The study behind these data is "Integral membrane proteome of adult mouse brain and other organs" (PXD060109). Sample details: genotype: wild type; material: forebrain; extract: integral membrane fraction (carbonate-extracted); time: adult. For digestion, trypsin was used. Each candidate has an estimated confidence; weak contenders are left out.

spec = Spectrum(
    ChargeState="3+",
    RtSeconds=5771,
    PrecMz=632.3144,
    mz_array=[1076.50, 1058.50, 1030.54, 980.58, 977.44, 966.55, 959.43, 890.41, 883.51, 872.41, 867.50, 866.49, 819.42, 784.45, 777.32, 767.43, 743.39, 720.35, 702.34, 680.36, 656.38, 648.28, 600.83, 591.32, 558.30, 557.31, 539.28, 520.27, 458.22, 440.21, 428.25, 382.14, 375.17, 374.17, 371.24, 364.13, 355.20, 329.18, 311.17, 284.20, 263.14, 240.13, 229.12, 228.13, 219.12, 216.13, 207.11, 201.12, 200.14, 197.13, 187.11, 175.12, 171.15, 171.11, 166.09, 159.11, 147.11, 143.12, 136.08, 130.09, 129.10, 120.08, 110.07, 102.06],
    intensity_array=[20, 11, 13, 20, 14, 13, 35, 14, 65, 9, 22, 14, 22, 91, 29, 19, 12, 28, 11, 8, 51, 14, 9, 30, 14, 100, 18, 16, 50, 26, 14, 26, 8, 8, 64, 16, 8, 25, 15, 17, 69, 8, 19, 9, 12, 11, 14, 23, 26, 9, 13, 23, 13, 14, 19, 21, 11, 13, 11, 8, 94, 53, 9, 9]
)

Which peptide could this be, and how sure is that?
1) SKDTTDELSVVEAKEPF (confidence 0.99)

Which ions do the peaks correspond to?
y1 +F 166.09
y2 +P 263.14
y4 +KE 520.27
y5 +A 591.32
y6 +E 720.35
y7 +V 819.42
b2 +SK 216.13
b6 648.28
b7 +E 777.32
b8 +L 890.41
b9 +S 977.44
b10 +V 1076.50
y3-H2O 374.17
y6-H2O 702.34
b8-H2O 872.41
b9-H2O 959.43
b10-H2O 1058.50
int(EAK-H2O) 311.17
int(EAK) 329.18
int(KEP) 355.20
int(VEAK) 428.25
int(EAKE) 458.22
immonium E 102.06
immonium F 120.08